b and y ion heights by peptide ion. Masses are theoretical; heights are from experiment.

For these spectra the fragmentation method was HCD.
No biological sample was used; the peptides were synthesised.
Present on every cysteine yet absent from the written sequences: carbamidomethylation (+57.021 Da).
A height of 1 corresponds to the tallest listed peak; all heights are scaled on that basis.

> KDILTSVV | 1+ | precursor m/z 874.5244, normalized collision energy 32
217.15 : 0.060 = y2
244.13 : 0.760 = b2
304.19 : 0.030 = y3
357.21 : 1.000 = b3
405.23 : 0.030 = y4
470.30 : 0.890 = b4
518.32 : 0.040 = y5
571.34 : 0.470 = b5
658.38 : 0.520 = b6
757.45 : 0.940 = b7

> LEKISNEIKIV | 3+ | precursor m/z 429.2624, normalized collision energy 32
118.09 : 1.000 = y1
231.17 : 0.714 = y2
243.13 : 0.482 = b2
359.27 : 0.911 = y3
371.23 : 0.732 = b3
472.35 : 0.428 = y4
484.31 : 0.518 = b4
522.33 : 0.107 = y9(2+)
528.31 : 0.089 = b9(2+)
571.34 : 0.268 = b5
584.85 : 0.054 = b10(2+)
586.85 : 0.107 = y10(2+)
601.39 : 0.125 = y5
685.39 : 0.946 = b6
715.43 : 0.107 = y6
802.47 : 0.268 = y7
814.43 : 0.447 = b7
915.55 : 0.214 = y8
927.51 : 0.071 = b8

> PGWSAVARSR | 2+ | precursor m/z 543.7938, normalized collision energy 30
155.08 : 0.300 = b2
175.12 : 1.000 = y1
341.16 : 0.160 = b3
428.19 : 0.100 = b4
466.76 : 0.430 = y8(2+)
495.27 : 0.340 = y9(2+)
588.36 : 0.090 = y5
659.39 : 0.110 = y6
746.43 : 0.270 = y7
825.44 : 0.100 = b8
912.47 : 0.290 = b9
989.53 : 0.110 = y9

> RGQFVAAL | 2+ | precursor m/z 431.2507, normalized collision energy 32
132.10 : 0.550 = y1
203.14 : 0.310 = y2
245.13 : 0.010 = b4(2+)
274.18 : 0.010 = y3
294.67 : 0.080 = b5(2+)
330.18 : 0.020 = b6(2+)
342.19 : 0.180 = b3
489.26 : 0.690 = b4
588.33 : 0.570 = b5
659.36 : 1.000 = b6
730.40 : 0.390 = b7

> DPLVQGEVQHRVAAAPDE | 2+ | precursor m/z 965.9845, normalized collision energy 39
148.06 : 0.020 = y1
213.09 : 0.720 = b2
263.09 : 0.090 = y2
326.17 : 1.000 = b3
360.14 : 0.360 = y3
425.24 : 0.180 = b4
431.18 : 0.060 = y4
553.30 : 0.040 = b5
610.32 : 0.020 = b6
630.33 : 0.030 = b11(2+)
739.36 : 0.020 = b7
828.42 : 0.090 = y8
838.43 : 0.010 = b8
965.48 : 0.240 = y9
1093.54 : 0.080 = y10
1192.61 : 0.090 = y11
1321.65 : 0.020 = y12
1378.67 : 0.130 = y13
1506.73 : 0.030 = y14

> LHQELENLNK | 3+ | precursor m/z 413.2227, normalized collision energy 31
131.08 : 0.020 = y2(2+)
147.11 : 0.400 = y1
251.15 : 0.670 = b2
254.63 : 0.060 = b4(2+)
261.16 : 0.540 = y2
311.17 : 0.040 = b5(2+)
374.24 : 0.260 = y3
379.21 : 0.460 = b3
488.28 : 0.820 = y4
508.25 : 1.000 = b4
617.33 : 0.280 = y5
621.34 : 0.230 = b5
750.38 : 0.110 = b6

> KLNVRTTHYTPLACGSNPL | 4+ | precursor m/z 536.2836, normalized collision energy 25
132.10 : 0.030 = y1
229.15 : 1.000 = y2
343.20 : 0.030 = y3
371.88 : 0.020 = b9(3+)
405.56 : 0.190 = b10(3+)
437.91 : 0.060 = b11(3+)
475.61 : 0.090 = b12(3+)
475.78 : 0.060 = b8(2+)
499.28 : 0.120 = b13(3+)
552.63 : 0.090 = b14(3+)
557.31 : 0.080 = b9(2+)
571.63 : 0.080 = b15(3+)
600.65 : 0.100 = b16(3+)
607.84 : 0.390 = b10(2+)
638.66 : 0.190 = b17(3+)
647.28 : 0.030 = y6
656.36 : 0.020 = b11(2+)
671.01 : 0.020 = b18(3+)
712.90 : 0.280 = b12(2+)
748.42 : 0.490 = b13(2+)
828.44 : 0.130 = b14(2+)
856.95 : 0.140 = b15(2+)
893.95 : 0.020 = y16(2+)
900.46 : 0.140 = b16(2+)
928.46 : 0.020 = y9
957.49 : 0.030 = b17(2+)

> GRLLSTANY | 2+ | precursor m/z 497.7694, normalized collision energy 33
182.08 : 0.800 = y1
214.13 : 0.060 = b2
296.12 : 0.230 = y2
314.69 : 0.020 = b6(2+)
327.21 : 0.090 = b3
440.30 : 0.350 = b4
527.33 : 0.250 = b5
628.38 : 0.720 = b6
699.41 : 0.980 = b7
813.46 : 1.000 = b8

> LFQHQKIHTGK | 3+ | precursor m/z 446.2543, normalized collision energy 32
147.11 : 0.370 = y1
204.13 : 0.390 = y2
221.62 : 0.070 = y4(2+)
261.16 : 0.180 = b2
305.18 : 0.770 = y3
342.21 : 0.030 = y6(2+)
389.22 : 0.060 = b3
442.24 : 0.580 = y4
474.77 : 1.000 = y8(2+)
526.28 : 0.050 = b4
538.80 : 0.140 = y9(2+)
555.32 : 0.250 = y5
595.83 : 0.060 = b10(2+)
612.34 : 0.820 = y10(2+)
654.34 : 0.040 = b5
683.42 : 0.380 = y6
782.43 : 0.130 = b6
811.48 : 0.320 = y7
948.54 : 0.300 = y8

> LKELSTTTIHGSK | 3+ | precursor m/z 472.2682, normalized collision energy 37
147.11 : 0.200 = y1
214.62 : 0.120 = y4(2+)
234.14 : 0.110 = y2
242.19 : 0.170 = b2
271.16 : 0.040 = y5(2+)
291.17 : 0.550 = y3
321.68 : 0.040 = y6(2+)
371.23 : 0.220 = b3
372.21 : 0.060 = y7(2+)
422.73 : 0.030 = y8(2+)
428.23 : 1.000 = y4
466.25 : 0.050 = y9(2+)
484.31 : 0.030 = b4
541.31 : 0.340 = y5
571.34 : 0.020 = b5
587.31 : 0.030 = y11(2+)
642.36 : 0.440 = y6
651.36 : 0.020 = y12(2+)
672.39 : 0.010 = b6
743.40 : 0.360 = y7
844.45 : 0.160 = y8
874.49 : 0.020 = b8
931.48 : 0.340 = y9
1044.57 : 0.050 = y10
1173.61 : 0.020 = y11